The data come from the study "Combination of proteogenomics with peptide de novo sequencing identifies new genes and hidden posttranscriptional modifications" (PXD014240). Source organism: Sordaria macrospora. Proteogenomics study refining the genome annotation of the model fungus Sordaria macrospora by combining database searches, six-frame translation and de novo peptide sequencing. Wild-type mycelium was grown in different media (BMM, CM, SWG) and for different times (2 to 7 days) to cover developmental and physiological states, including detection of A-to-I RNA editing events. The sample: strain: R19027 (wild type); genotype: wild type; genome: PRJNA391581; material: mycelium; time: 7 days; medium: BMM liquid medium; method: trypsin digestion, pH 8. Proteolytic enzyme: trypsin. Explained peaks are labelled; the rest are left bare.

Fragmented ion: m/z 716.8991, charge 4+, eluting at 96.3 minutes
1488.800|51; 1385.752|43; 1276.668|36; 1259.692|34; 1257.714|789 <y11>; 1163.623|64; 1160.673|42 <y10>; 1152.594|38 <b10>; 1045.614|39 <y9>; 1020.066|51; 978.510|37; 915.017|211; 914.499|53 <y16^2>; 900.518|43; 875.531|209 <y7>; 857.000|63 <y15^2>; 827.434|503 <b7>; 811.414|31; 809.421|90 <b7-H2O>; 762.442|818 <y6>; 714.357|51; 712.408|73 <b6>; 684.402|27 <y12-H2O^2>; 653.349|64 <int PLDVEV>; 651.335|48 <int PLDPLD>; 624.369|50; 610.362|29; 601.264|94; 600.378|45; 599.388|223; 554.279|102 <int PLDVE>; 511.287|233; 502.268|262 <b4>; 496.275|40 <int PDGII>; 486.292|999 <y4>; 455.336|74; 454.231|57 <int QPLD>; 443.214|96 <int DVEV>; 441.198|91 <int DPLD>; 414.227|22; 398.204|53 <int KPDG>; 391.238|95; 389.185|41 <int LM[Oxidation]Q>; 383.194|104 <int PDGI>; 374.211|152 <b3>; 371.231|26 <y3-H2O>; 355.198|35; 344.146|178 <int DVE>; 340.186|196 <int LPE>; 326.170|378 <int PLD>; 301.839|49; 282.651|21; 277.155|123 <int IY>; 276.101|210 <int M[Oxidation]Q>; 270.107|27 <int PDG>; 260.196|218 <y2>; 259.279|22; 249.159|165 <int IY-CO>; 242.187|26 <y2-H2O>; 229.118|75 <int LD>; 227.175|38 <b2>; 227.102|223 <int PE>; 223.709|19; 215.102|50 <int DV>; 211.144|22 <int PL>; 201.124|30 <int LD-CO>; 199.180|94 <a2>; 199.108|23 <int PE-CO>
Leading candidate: ILM[Oxidation]QPLDPLDVEVKPDGIIYLPEIK
Probability correct: 99%
Runners-up: nothing close
Mods: oxidation on M3; Elemental formula: C133H218N28O39S; Monoisotopic mass: 2863.5657 Da; Error: +0.6 ppm; Explained intensity: 81%; Cleavages seen: 14 of 24; Protein match: Mitochondrial genome maintenance protein MGM101 (SMACR_00727, A0A8S8ZY26); Taxon: Sordaria macrospora; Neutral mass: 2863.567 Da; Order not fixed by the main ion series: P5-L6, P8-L9, V11-K14, G17-I18, Y20-L21, P22-E23, I24-K25